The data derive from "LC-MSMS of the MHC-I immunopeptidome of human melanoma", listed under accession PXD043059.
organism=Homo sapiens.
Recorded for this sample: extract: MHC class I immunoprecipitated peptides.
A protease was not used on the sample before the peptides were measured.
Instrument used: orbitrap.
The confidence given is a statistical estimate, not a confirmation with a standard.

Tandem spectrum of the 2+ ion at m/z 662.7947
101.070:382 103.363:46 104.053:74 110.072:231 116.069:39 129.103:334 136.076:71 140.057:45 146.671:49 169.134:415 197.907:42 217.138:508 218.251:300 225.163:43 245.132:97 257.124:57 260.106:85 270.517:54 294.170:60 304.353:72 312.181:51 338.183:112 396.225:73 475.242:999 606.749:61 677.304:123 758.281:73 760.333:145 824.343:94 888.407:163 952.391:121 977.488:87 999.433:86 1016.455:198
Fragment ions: y2 +RY (338.183) | y3 +H (475.242) | y5 +SD (677.304) | y6 +M[Oxidation] (824.343) | y7 +Q (952.391) | b2 +IM (245.132) | y8-CH4SO (1016.455) | a2 (217.138) | internal QQ (257.124) | internal MQ (260.106) | internal HR (294.170) | imm(Q) (101.070) | imm(M) (104.053) | imm(H) (110.072) | imm(Y) (136.076)
Suggested sequence: IMQQM[Oxidation]SDHRY (very high)
Mods: oxidation on M5
Chemical formula: C54H85N17O18S2
Precursor mass error: +3.7 ppm
Share of listed intensity explained: 60%
Protein match: N(G),N(G)-dimethylarginine dimethylaminohydrolase 1 (DDAH1, O94760)
Position in protein: 200-209
Organism: Homo sapiens
Precursor neutral mass: 1323.575 Da